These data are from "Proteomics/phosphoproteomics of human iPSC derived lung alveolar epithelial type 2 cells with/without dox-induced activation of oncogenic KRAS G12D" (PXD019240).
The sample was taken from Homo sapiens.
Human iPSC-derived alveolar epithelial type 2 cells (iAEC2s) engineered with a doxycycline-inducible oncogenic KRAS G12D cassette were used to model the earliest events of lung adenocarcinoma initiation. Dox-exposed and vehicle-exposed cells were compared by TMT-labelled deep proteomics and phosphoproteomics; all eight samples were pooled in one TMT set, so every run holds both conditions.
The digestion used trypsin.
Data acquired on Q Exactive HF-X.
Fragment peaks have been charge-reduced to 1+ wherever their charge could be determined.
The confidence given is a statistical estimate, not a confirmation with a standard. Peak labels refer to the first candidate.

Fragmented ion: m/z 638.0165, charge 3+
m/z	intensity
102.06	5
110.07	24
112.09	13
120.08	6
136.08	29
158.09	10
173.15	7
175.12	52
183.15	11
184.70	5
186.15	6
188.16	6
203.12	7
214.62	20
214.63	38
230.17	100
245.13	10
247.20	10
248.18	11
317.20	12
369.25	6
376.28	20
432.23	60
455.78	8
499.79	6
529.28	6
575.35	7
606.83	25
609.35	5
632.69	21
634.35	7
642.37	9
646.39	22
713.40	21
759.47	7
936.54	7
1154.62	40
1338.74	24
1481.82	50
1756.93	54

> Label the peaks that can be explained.
175.12: y1, 317.20: b1, 432.23: b2, 529.28: b3, 642.37: b4, 713.40: b5, 158.09: y1-NH3, 245.13: y2-NH3, 112.09: imm(R-NH3), 136.08: imm(Y), 230.17: intact tag

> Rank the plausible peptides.
- [+229.1629]-SDPLAYTVC[+57.0215]K[+229.1629]GSR (prob. 99%)

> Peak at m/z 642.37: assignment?
The peak at m/z 642.37 is the ion b4, which here means the first 4 residues (SDPL), charge 1+.